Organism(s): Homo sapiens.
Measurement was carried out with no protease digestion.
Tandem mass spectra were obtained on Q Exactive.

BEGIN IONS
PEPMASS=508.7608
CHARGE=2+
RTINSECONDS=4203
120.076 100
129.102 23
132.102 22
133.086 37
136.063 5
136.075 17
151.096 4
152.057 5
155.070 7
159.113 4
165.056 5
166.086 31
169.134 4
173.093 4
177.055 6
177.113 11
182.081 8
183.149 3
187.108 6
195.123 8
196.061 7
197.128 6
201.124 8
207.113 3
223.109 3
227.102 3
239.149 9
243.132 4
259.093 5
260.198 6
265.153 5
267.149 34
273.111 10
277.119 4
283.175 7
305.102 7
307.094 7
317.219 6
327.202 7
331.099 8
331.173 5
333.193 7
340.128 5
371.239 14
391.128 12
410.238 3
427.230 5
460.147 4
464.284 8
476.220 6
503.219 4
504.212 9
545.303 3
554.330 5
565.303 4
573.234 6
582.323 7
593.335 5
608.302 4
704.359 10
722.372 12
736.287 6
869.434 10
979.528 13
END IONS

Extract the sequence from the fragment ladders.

Precursor: m/z 508.7608; charge: 2+; neutral mass: 1015.507 Da.

y ions read from the C-terminal end; the starting point is water plus a proton (19.018):
y1 132.102: +113.084 = L/I
y2 260.198: +128.096 = K
y3 317.219: +57.021 = G
y4 464.284: +147.065 = F
y5 593.335: +129.051 = E
y6 722.372: +129.037 = E
y7 869.434: +147.062 = F
Spacing between the final y ion and MH+: 147.08 = F

The peptide FFEEFGKL is the match, with a theoretical mass of 1015.501 Da. The mass differences alone cannot distinguish L from I.

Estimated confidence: 99%
Assigned peaks: 132.102: y1, 260.198: y2, 317.219: y3, 464.284: y4, 593.335: y5, 722.372: y6, 869.434: y7, 704.359: y6-H2O, 267.149: a2